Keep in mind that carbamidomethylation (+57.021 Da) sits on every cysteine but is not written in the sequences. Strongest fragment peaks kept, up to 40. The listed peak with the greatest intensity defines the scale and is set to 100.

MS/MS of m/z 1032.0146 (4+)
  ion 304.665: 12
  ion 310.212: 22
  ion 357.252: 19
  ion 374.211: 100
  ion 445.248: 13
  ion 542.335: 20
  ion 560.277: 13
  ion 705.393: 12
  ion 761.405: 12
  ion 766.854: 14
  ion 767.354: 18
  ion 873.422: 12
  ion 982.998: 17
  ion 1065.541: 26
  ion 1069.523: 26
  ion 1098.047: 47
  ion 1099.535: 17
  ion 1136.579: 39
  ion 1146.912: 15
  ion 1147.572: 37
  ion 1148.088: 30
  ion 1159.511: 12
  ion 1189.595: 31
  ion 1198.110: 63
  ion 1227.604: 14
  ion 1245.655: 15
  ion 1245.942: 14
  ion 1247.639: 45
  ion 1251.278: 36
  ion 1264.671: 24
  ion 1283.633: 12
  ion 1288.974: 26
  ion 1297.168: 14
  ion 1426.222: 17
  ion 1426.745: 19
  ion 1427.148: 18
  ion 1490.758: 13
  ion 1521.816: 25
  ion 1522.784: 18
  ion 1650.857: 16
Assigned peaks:
y3 +LPK	357.25
y5 +GQ	542.34
y6 +Y	705.39
y9 +SCL	1065.54
y10 +A	1136.58
y11 +K	1264.67
y14 +GSL	1521.82
y14 2+	761.41
y15 +E	1650.86
y17 2+ +WQ	983.00
y19 2+ +ET	1098.05
y20 2+ +V	1147.57
y21 2+ +T	1198.11
y22 2+ +V	1247.64
y23 2+ +V	1297.17
y25 2+ +EE	1426.22
y32 3+	1227.60
y33 3+ +A	1251.28
y34 3+ +L	1288.97
b3 +M(ox)LL	374.21
b4 +A	445.25
b5 +D	560.28
b8 +QGQ	873.42
b13 2+	766.85
y21-NH3 2+	1189.60
b3-CH4SO	310.21
b13 2+ isotope	767.35
Candidate: M(ox)LLADQGQSWKEEVVTVETWQEGSLKASCLYGQLPK (confidence 0.99)
Modified residues: oxidation on M1; Mass error: +1.4 ppm; Matched intensity: 77%; Source protein: Glutathione S-transferase P (GSTP1, P09211); Residues: 20-55; Observed mass: 4124.029 Da; Residues the ladder does not order: M1-L2, Q6-Q8, S9-K11, E18-T19, W20-Q21, G23-L25, S28-L30, G32-Q33, L34-K36

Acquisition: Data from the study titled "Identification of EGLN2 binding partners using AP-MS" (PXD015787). The sample analysed here came from Homo sapiens. Experimental condition: material: cell lysate GST pull-down; extract: GST affinity purification, tryptic peptides. Protease used: trypsin. Instrument: Q Exactive (fragmentation by HCD).